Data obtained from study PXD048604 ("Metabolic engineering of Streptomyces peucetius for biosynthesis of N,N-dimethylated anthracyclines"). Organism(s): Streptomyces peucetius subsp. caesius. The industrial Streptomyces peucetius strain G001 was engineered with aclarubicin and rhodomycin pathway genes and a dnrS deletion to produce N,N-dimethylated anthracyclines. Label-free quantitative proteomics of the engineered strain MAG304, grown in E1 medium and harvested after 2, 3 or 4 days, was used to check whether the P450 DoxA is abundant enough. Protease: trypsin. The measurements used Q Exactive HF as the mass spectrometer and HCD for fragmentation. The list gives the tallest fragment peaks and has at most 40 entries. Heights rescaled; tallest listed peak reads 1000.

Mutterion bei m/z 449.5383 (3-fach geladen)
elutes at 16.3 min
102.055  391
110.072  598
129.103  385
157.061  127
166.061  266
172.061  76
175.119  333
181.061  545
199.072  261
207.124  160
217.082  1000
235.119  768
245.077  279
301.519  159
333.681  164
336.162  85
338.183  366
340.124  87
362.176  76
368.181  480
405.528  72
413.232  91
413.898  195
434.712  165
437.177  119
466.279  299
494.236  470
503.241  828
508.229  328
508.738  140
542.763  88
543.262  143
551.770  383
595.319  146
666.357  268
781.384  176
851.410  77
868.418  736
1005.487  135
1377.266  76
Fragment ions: 102.06 (immonium E) | 110.07 (immonium H) | 175.12 (y1) | 207.12 (internal-PH-28) | 217.08 (a2) | 235.12 (internal-PH) | 245.08 (b2) | 333.68 (y5^2+) | 338.18 (y2) | 340.12 (internal-HSD) | 368.18 (y9^3+) | 434.71 (y7^2+) | 437.18 (internal-PHSD) | 466.28 (y3) | 494.24 (y8-18^2+) | 503.24 (y8^2+) | 542.76 (y9-18^2+) | 551.77 (y9^2+) | 595.32 (y4) | 666.36 (y5) | 781.38 (y6) | 868.42 (y7) | 1005.49 (y8)
Assignment: DEPHSDAEKYR (prob. 0.99)
Mods: none
Mass error: +2.4 ppm
Intensity explained: 73%
Bonds covered: 9 of 10
Residues the ladder does not order: D1-E2